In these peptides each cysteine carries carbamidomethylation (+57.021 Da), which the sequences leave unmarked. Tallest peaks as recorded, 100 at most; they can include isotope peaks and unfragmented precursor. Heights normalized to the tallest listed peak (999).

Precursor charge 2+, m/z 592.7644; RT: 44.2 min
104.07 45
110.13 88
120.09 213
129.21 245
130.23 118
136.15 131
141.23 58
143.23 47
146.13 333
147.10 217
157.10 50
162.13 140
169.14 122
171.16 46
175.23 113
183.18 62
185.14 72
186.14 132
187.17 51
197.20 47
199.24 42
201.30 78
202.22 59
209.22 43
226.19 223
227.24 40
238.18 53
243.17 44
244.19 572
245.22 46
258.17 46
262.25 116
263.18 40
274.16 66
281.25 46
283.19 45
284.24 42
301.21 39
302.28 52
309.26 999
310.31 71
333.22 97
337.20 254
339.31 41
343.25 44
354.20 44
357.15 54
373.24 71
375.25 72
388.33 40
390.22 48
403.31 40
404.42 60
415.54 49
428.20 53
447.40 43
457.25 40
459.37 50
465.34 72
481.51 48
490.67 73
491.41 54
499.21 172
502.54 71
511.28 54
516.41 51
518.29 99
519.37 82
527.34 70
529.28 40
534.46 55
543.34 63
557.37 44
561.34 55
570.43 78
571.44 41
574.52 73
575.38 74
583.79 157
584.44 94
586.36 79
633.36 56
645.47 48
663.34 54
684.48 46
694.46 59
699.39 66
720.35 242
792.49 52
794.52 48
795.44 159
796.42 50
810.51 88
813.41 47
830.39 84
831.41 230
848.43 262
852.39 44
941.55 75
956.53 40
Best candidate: (+26)-YFQSDNAADK 0.80; else other 0.20
Measured neutral mass: 1183.514 Da
Matched peaks:
m/z 120.09: Imm-F
m/z 129.21: y1-H2O+
m/z 136.15: Imm-Y
m/z 162.13: a1+
m/z 244.19: y2-H2O+
m/z 262.25: y2+
m/z 309.26: a2+
m/z 333.22: y3+
m/z 337.20: b2+
m/z 465.34: b3+
m/z 518.29: y5+
m/z 583.79: parent-H2O++
m/z 633.36: y6+
m/z 720.35: y7+
m/z 830.39: y8-H2O+
m/z 831.41: y8-NH3+
m/z 848.43: y8+
m/z 852.39: b7+

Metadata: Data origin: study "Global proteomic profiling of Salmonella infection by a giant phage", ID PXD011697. Enzyme: trypsin. Measured on Orbitrap Fusion Lumos. Fragment m/z values are accurate only to about 0.5.